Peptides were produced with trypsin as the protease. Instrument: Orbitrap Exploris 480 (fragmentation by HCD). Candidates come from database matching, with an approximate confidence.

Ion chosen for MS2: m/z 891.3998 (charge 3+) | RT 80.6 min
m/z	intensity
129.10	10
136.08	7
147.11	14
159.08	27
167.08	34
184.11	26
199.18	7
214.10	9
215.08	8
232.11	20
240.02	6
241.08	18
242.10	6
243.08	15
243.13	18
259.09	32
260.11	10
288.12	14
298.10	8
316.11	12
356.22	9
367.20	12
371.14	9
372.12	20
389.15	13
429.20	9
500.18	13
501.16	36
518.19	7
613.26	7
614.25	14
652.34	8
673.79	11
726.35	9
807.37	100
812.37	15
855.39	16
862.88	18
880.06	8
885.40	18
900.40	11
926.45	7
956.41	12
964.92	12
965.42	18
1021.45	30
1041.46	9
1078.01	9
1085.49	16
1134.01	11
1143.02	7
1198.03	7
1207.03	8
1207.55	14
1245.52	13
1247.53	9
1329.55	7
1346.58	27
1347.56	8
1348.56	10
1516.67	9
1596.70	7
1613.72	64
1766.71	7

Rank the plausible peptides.
QMEELIEE(+57.02)PGLTC(+57.02)C(+57.02)IC(+57.02)REGYK (0.90)

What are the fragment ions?
- 807.37: y13²⁺
- 1613.72: y13
- 501.16: b4-NH3
- 259.09: internal-EE
- 1021.45: y16²⁺
- 1346.58: y10
- 372.12: b3-NH3
- 232.11: a2
- 885.40: precursor-H2O³⁺
- 965.42: y15²⁺ isotope
- 243.13: internal-EL
- 241.08: internal-EE-H2O
- 855.39: b7-H2O
- 1085.49: y8
- 812.37: y6
- 243.08: b2-NH3
- 147.11: y1
- 614.25: b5-NH3
- 288.12: internal-EE(+57.02)-CO
- 1245.52: y9
- 500.18: b4-H2O
- 389.15: b3
- 956.41: y15-NH3²⁺
- 964.92: y15²⁺
- 316.11: internal-EE(+57.02)
- 367.20: y3
- 1134.01: y18-NH3²⁺
- 900.40: y14²⁺
- 673.79: y10²⁺
- 260.11: b2
- 129.10: y1-H2O
- 726.35: b6-H2O
- 371.14: b3-H2O
- 1516.67: y12
- 1078.01: y17²⁺
- 356.22: internal-ELI
- 429.20: internal-IEE(+57.02)
- 1041.46: b8-H2O
- 652.34: y5
- 298.10: internal-EE(+57.02)-H2O
- 1207.03: y19²⁺
- 1329.55: y10-NH3
- 613.26: b5-H2O
- 136.08: Y immonium
- 518.19: b4
- 1596.70: y13-NH3
- 242.10: b2-H2O

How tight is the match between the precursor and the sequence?
Error in ppm: +0.9 (calculated m/z 891.3990).

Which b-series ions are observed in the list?
b2, b3 and b4.